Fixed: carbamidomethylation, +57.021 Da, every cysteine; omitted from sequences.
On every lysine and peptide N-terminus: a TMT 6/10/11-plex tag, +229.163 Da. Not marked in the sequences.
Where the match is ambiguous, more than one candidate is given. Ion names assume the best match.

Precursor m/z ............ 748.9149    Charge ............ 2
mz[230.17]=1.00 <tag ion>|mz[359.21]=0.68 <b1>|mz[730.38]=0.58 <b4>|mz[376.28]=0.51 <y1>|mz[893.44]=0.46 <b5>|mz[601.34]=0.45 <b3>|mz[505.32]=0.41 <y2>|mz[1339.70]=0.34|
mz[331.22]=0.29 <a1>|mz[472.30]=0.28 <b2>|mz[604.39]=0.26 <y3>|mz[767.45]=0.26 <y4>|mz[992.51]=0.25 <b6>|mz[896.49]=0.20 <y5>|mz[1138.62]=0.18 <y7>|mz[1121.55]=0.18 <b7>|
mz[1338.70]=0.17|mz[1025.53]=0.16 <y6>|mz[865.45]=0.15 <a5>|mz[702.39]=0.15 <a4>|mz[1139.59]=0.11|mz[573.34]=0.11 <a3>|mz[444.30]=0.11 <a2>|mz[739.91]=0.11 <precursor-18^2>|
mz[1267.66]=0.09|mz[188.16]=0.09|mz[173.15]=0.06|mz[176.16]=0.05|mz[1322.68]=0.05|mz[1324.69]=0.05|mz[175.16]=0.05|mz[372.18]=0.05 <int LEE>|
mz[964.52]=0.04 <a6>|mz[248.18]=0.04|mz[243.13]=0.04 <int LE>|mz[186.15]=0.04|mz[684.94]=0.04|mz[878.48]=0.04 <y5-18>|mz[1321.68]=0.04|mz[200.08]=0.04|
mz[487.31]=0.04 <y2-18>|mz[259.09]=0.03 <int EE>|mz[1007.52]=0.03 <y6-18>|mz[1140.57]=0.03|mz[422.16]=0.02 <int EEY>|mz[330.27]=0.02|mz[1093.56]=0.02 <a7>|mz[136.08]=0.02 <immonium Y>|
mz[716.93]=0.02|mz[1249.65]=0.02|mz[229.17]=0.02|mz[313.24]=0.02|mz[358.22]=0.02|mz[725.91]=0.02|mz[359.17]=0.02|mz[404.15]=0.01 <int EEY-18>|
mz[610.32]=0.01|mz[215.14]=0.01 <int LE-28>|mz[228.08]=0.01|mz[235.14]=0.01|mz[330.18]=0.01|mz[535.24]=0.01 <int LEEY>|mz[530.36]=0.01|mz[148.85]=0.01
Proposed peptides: {"ELEEYVEK": 0.99}
Theoretical neutral mass: 1495.8176 Da
Matched intensity: 83%
Source protein: Cleavage and polyadenylation specificity factor subunit 2 (Cpsf2, O35218)
Neutral mass: 1495.815 Da
Order not shown by the fragments: none

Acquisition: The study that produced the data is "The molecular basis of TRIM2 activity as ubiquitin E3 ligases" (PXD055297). Organisms in this study: Homo sapiens and Mus musculus. Recorded for this sample: method: TMT isobaric labelling, high pH reversed-phase fractionation, nanoLC-MS/MS DDA; fraction: fraction 7. The protease here was trypsin. The peptide ions were fragmented by HCD.